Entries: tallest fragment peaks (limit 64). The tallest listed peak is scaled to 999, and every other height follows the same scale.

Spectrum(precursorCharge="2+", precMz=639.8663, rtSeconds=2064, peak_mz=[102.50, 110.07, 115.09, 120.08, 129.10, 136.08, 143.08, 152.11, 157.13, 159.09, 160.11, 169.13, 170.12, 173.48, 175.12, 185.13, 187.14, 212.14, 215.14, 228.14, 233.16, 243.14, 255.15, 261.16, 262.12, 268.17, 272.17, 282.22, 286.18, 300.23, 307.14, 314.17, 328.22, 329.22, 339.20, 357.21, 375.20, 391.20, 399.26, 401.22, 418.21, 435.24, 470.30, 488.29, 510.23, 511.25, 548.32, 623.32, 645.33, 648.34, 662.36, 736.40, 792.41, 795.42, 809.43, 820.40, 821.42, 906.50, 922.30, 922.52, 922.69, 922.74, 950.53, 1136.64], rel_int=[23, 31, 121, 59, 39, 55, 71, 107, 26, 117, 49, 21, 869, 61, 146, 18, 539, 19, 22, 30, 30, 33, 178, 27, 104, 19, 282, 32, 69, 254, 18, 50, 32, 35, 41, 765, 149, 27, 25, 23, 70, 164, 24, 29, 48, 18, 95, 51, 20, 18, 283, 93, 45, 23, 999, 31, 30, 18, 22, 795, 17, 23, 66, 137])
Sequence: AAK[hydroxyisobutyryl]IFNLYPR
ID confidence: high, 90%
Mods: hydroxyisobutyrylation on K3; Chemical formula: C61H95N15O15; Monoisotopic mass: 1277.7132 Da; Error: +3.8 ppm; Share of listed intensity explained: 67%; Neutral mass: 1277.718 Da; Cleavage: one end was not made by the enzyme; Order not shown by the fragments: none
Peak annotations: 175.12 [y1], 272.17 [y2], 435.24 [y3], 548.32 [y4], 662.36 [y5], 809.43 [y6], 922.52 [y7], 1136.64 [y8], 143.08 [b2], 357.21 [b3], 470.30 [b4], 255.15 [y2-NH3], 418.21 [y3-NH3], 645.33 [y5-NH3], 792.41 [y6-NH3], 339.20 [b3-H2O], 115.09 [a2], 329.22 [a3], 228.14 [int. NL], 233.16 [int. IF-CO], 261.16 [int. IF], 262.12 [int. FN], 286.18 [int. AK[hydroxyisobutyryl]], 300.23 [int. K[hydroxyisobutyryl]I-CO], 328.22 [int. K[hydroxyisobutyryl]I], 375.20 [int. IFN], 391.20 [int. NLY], 399.26 [int. AK[hydroxyisobutyryl]I], 488.29 [int. IFNL], 120.08 [immonium F], 136.08 [immonium Y]

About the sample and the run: Origin (species): Mus musculus. Proteins were cut into peptides with trypsin. Spectra were recorded on Q Exactive Plus using HCD fragmentation.